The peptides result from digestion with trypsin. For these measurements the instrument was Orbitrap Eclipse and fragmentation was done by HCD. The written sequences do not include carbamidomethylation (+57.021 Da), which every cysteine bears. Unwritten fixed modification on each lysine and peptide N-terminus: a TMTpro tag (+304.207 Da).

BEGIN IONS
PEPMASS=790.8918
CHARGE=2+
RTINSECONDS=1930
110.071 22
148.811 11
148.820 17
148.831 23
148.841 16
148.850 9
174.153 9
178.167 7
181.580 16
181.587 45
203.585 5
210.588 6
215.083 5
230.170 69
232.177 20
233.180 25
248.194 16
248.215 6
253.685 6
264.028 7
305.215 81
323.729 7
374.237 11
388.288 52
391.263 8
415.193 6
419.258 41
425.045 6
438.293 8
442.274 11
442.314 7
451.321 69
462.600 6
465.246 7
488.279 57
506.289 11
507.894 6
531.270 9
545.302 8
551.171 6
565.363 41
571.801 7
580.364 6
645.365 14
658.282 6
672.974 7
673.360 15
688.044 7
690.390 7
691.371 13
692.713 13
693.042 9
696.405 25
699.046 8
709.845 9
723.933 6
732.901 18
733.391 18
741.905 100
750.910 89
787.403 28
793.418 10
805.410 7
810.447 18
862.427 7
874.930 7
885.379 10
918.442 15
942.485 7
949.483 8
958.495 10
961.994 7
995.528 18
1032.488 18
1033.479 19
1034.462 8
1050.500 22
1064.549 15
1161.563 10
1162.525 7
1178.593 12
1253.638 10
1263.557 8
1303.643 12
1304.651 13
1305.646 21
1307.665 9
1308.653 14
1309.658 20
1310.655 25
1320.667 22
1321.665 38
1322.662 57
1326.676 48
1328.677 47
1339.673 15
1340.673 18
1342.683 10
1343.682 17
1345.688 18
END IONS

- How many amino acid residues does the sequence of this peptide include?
  8 amino acid residues.

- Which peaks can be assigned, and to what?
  {"y1+ +K": 451.321, "y2+ +N": 565.363, "y3+ +M": 696.405, "y4+ +N": 810.447, "y6+ +GQ": 995.528, "y7+ +S(ph)": 1162.525, "b1+ +N": 419.258, "b5+": 885.379, "y4-NH3+": 793.418, "y7-H3PO4+": 1064.549, "b2-H3PO4+": 488.279, "b3-H3PO4+": 545.302, "b4-H3PO4+": 673.360, "b5-H3PO4+": 787.403, "b6-H3PO4+": 918.442, "b7-H3PO4+": 1032.488, "a1+": 391.263, "prec-H3PO4++": 741.905, "tag ion": 305.215}

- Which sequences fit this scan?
  1) NS(ph)GQNMNK - 99%